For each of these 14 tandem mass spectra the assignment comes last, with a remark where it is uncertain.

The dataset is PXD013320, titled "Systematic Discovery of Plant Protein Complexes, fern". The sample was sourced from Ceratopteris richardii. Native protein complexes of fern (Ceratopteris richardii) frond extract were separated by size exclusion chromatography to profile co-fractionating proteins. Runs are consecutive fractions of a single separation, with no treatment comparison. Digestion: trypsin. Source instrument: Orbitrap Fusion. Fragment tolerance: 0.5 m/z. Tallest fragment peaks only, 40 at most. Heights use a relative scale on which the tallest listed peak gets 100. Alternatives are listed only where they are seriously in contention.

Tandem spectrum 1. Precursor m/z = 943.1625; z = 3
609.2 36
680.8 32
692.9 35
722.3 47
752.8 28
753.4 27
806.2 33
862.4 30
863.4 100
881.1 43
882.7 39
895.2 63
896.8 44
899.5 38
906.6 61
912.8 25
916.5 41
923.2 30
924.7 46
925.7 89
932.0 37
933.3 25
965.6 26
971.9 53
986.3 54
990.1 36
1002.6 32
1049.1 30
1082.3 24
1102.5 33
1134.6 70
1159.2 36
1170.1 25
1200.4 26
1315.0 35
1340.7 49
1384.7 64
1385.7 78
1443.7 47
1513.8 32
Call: VTVRPPPGVVVNVEPSTLSFSQM(+15.99)NEK
Conf.: 0.90
Molecular formula: C124H203N33O40S; Backbone bonds with an ion: 7 of 25; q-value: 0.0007; Neutral mass: 2826.466 Da
Peak assignments:
mz,ion
722.3,b14(2+)
899.5,y7
912.8,b18-H2O(2+)
986.3,y8
1002.6,b10
1082.3,b21(2+)
1200.4,y10
1315.0,b13
1384.7,y12
1443.7,b14
1513.8,y13

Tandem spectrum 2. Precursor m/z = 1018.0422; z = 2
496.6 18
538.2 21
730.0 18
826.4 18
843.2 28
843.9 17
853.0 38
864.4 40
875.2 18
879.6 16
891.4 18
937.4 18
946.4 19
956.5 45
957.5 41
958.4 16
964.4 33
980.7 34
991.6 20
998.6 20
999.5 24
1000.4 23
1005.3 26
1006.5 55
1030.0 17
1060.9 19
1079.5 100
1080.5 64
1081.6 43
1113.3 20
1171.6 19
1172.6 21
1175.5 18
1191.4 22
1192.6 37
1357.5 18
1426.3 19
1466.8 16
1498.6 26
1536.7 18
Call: IASDITELIGGTPMVYLNK
Conf.: 0.90
Molecular formula: C91H151N21O29S; Backbone bonds with an ion: 4 of 18; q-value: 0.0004; Neutral mass: 2034.070 Da
Peak assignments:
mz,ion
826.4,b8-NH3
864.4,y7
956.5,b9
1079.5,y10
1080.5,y10+i
1171.6,b12
1192.6,y11
1498.6,b15

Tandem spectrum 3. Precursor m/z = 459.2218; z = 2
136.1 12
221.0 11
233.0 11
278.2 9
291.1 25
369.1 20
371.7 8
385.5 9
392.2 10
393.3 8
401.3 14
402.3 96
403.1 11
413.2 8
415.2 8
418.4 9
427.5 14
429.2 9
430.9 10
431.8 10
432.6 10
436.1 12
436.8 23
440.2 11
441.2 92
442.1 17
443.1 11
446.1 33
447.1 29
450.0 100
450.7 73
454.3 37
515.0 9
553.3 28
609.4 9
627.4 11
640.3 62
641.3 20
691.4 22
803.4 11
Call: GGYSVYGSK
Conf.: 0.99
Molecular formula: C41H60N10O14; Backbone bonds with an ion: 6 of 8; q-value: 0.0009; Neutral mass: 916.429 Da
Peak assignments:
mz,ion
136.1,immonium Y
278.2,b3
291.1,y3
402.3,y7(2+)
430.9,y8(2+)
450.0,p-H2O(2+)
454.3,y4
553.3,y5
627.4,b6
640.3,y6
641.3,y6+i
803.4,y7

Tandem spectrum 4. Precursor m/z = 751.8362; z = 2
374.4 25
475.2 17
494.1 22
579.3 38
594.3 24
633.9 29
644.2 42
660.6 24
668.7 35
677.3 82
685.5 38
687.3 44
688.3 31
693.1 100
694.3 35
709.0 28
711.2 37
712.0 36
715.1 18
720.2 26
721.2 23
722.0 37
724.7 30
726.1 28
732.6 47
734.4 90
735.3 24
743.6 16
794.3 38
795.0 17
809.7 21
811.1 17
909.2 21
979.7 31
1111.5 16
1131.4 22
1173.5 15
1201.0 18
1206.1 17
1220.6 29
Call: LHQNSLTNNNSM(+15.99)N
Conf.: 0.85
Molecular formula: C58H95N21O24S; Backbone bonds with an ion: 2 of 12; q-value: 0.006; Neutral mass: 1501.658 Da
Peak assignments:
mz,ion
475.2,b4-H2O
693.1,b6
694.3,b6+i
709.0,y6
794.3,b7

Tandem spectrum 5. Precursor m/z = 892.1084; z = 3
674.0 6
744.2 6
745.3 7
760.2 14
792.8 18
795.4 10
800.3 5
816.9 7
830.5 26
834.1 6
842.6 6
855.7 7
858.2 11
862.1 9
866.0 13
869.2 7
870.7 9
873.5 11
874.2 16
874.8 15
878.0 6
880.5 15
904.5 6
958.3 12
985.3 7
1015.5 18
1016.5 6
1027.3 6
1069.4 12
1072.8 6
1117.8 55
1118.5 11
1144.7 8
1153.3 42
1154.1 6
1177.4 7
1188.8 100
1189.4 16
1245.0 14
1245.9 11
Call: NAIAAGFDGVEIHGAHGYLLDQFMK
Conf.: 0.90
Molecular formula: C121H180N32O35S; Backbone bonds with an ion: 6 of 24; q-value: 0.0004; Neutral mass: 2673.303 Da
Peak assignments:
mz,ion
760.2,b8
792.8,y22(3+)
830.5,y23(3+)
958.3,y17(2+)
1015.5,y18(2+)
1117.8,y20(2+)
1153.3,y21(2+)
1188.8,y22(2+)
1245.0,y23(2+)

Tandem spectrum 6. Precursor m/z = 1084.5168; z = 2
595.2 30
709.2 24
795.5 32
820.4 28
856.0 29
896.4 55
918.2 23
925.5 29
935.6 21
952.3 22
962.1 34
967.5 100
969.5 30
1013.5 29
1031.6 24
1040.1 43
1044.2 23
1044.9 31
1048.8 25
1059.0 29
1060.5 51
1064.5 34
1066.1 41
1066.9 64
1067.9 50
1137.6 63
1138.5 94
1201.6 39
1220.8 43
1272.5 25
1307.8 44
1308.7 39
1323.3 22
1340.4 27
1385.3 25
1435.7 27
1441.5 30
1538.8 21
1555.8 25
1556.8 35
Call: EGDMATQQGIGLATSIGTDFR
Conf.: 0.90
Molecular formula: C90H146N26O34S; Backbone bonds with an ion: 7 of 20; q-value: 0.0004; Neutral mass: 2167.019 Da
Peak assignments:
mz,ion
595.2,y5
795.5,y7
896.4,y8
967.5,y9
1013.5,b10-H2O
1031.6,b10
1137.6,y11
1201.6,b12
1272.5,b13
1307.8,y13
1308.7,y13+i
1435.7,y14
1555.8,b16-H2O

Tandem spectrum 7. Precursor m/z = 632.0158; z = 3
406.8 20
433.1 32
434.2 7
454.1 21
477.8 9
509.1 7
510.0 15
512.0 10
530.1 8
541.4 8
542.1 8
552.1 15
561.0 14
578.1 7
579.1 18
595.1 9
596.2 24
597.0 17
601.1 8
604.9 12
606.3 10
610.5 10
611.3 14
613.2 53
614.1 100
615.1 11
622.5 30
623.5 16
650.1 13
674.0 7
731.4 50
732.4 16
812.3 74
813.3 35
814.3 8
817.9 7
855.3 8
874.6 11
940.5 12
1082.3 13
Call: FGEVPVPEVQPDQVLIK
Conf.: 0.90
Molecular formula: C88H140N20O26; Backbone bonds with an ion: 6 of 16; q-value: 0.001; Neutral mass: 1893.026 Da
Peak assignments:
mz,ion
406.8,y7(2+)
433.1,b4
434.2,b4+i
477.8,b9(2+)
530.1,b5
542.1,b10(2+)
611.3,b6-H2O
674.0,y12-H2O(2+)
731.4,y13(2+)
812.3,y7
813.3,y7+i
817.9,b15(2+)
855.3,b8
940.5,y8
1082.3,b10

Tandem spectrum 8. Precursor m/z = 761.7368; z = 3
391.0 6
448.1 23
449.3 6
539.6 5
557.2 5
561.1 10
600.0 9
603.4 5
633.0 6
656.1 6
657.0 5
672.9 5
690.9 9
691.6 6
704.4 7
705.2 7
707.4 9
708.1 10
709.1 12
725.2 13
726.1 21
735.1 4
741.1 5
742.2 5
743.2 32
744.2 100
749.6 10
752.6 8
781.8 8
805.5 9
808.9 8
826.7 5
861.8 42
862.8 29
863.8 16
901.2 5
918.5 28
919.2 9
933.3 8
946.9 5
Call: IASGEVFGPDQPIALNLLGSER
Conf.: 0.90
Molecular formula: C101H163N27O33; Backbone bonds with an ion: 7 of 21; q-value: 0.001; Neutral mass: 2282.189 Da
Peak assignments:
mz,ion
391.0,y3
448.1,y4
449.3,y4+i
557.2,b6
561.1,y5
600.0,b12(2+)
743.2,b8-H2O
805.5,b16(2+)
861.8,b17(2+)
901.2,y8
918.5,b18(2+)
946.9,b19(2+)

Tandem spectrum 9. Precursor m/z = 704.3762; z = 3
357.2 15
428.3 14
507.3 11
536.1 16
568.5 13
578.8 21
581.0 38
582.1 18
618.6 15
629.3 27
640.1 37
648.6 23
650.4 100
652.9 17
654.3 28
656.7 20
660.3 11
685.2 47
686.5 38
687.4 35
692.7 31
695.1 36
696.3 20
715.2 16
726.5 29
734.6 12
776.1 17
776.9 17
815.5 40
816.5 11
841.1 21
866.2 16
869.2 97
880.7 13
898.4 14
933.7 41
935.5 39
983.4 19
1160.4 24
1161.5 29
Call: SGTEGEVTATHLLLGIWAQK
Conf.: 0.90
Molecular formula: C94H151N25O30; Backbone bonds with an ion: 8 of 19; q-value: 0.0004; Neutral mass: 2110.107 Da
Peak assignments:
mz,ion
357.2,b4-H2O
536.1,b11(2+)
640.1,b13-H2O(2+) or y11(2+)
656.7,y18(3+)
660.3,b7
726.5,y13(2+)
776.1,y14(2+)
815.5,y7
816.5,y7+i
869.2,y16(2+)
933.7,y17(2+)
983.4,b19(2+)

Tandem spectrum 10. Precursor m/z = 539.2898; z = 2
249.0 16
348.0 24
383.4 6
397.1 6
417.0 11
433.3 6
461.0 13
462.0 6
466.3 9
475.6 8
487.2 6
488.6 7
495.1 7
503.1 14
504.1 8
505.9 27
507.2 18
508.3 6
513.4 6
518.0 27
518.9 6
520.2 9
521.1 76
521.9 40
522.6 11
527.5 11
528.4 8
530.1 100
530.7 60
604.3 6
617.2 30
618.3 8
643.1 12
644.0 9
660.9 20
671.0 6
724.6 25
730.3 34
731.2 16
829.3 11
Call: M(+15.99)TVLVTGAGGR
Conf.: 0.99
Molecular formula: C44H80N14O15S; Backbone bonds with an ion: 5 of 10; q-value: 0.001; Neutral mass: 1076.565 Da
Peak assignments:
mz,ion
249.0,b2
348.0,b3
417.0,y5
433.3,a4
461.0,b4
518.0,y6
518.9,y6+i
530.1,p-H2O(2+)
617.2,y7
618.3,y7+i
643.1,b6-H2O
730.3,y8
731.2,y8+i
829.3,y9

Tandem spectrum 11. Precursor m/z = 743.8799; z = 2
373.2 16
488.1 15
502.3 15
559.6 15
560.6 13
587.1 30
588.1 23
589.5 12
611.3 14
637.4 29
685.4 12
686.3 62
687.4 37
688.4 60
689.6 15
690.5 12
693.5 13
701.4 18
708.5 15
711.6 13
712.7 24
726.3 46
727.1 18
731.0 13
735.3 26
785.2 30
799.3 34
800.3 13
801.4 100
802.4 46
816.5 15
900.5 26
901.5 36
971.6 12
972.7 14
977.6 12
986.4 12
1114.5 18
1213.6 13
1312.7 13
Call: VDWDAVIDAEVVR
Conf.: 0.99
Molecular formula: C66H103N17O22; Backbone bonds with an ion: 8 of 12; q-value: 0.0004; Neutral mass: 1485.745 Da
Peak assignments:
mz,ion
373.2,y3 or a3
488.1,a4
502.3,y4
587.1,b5
686.3,b6
688.4,y6
689.6,y6+i
799.3,b7
800.3,b7+i
801.4,y7
802.4,y7+i
900.5,y8
971.6,y9
1114.5,b10
1213.6,b11
1312.7,b12

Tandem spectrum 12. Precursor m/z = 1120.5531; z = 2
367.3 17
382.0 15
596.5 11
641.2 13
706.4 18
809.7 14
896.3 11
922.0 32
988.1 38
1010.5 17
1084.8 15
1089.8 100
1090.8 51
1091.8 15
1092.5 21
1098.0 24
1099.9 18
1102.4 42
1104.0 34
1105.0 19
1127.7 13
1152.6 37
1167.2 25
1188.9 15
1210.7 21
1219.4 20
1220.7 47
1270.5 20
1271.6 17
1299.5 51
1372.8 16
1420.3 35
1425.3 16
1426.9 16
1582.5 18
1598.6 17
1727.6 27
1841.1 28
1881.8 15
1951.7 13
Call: EAQAIADELFSLFVSEEVDK
Conf.: 0.90
Molecular formula: C100H154N22O36; Backbone bonds with an ion: 5 of 19; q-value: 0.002; Neutral mass: 2239.092 Da
Peak assignments:
mz,ion
382.0,b4-H2O
706.4,y6
1152.6,y10
1299.5,y11
1727.6,y15
1841.1,y16

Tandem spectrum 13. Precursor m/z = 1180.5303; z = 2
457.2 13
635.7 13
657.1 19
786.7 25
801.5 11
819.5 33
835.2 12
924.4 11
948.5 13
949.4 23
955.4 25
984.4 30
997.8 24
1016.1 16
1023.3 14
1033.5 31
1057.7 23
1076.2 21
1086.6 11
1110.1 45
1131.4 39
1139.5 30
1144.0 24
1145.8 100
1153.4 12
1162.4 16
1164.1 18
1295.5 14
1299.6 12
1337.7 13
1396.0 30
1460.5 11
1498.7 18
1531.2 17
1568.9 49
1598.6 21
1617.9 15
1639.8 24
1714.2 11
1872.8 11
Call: VM(+15.99)PDYVAAC(+57.02)EFIEGDGSAGSLR
Conf.: 0.90
Molecular formula: C100H154N26O36S2; Backbone bonds with an ion: 9 of 21; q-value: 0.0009; Neutral mass: 2359.046 Da
Peak assignments:
mz,ion
801.5,y9-H2O
819.5,y9
948.5,y10
1023.3,b9
1057.7,y20(2+)
1131.4,y21(2+)
1299.6,b11
1337.7,y13
1568.9,y15
1598.6,b14
1639.8,y16

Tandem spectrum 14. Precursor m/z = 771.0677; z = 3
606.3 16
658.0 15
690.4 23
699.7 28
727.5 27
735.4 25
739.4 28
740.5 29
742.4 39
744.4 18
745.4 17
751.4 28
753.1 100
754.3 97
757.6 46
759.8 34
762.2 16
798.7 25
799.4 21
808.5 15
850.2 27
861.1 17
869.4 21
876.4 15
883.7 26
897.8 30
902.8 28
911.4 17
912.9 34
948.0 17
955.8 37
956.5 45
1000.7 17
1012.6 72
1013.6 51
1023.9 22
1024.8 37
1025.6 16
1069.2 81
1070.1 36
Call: ENPNGAELSSETGQVALNVLIR
Conf.: 0.60
Neutral mass: 2310.181 Da
Peak assignments:
mz,ion
727.5,y6
744.4,y14(2+)
757.6,b15(2+)
798.7,y7
808.5,b8-NH3
897.8,y8
956.5,b19(2+)
1012.6,b20(2+)
1069.2,b21(2+)